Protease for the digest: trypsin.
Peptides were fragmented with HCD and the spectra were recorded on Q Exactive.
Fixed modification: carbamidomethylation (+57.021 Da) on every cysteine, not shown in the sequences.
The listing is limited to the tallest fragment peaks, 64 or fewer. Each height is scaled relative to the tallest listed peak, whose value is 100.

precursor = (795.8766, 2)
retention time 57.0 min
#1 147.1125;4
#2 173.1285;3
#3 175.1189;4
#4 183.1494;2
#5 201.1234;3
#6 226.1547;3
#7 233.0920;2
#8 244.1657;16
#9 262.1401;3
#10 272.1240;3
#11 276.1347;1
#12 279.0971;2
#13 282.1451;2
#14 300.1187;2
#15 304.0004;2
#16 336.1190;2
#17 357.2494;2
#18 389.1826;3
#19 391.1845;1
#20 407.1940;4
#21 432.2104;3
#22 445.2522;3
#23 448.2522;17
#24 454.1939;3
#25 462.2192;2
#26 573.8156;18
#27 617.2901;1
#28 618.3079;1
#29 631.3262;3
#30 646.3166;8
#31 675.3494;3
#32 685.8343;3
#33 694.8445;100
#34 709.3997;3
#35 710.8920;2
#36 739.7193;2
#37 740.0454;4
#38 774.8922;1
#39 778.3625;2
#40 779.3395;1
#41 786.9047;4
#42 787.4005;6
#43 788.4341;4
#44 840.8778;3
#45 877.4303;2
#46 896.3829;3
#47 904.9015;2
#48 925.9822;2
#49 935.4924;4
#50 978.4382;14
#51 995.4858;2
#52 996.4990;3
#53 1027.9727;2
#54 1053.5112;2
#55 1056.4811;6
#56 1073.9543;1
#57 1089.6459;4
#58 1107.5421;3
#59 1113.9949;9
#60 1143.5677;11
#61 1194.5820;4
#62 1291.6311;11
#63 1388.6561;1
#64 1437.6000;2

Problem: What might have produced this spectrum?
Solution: SDPPSGDFLTEGGGVR (99%)

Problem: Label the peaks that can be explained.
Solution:
y1: 175.1189
a3: 272.1240
int(PPS): 282.1451
b3: 300.1187
y5: 445.2522
int(PPSGD): 454.1939
int(PSGDFL): 617.2901
y13^2: 646.3166
y7: 675.3494
y14-H2O^2: 685.8343
y14^2: 694.8445
y8: 788.4341
y9: 935.4924
y11: 1107.5421
y12: 1194.5820
y13: 1291.6311

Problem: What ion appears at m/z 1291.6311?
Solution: Ion y13 is the peak at m/z 1291.6311: the last 13 residues (PSGDFLTEGGGVR), charge 1+.

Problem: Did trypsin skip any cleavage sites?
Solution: No missed sites.

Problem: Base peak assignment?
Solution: The peak at m/z 694.8445 belongs to y14^2, i.e. the last 14 residues (PPSGDFLTEGGGVR), charge 2+.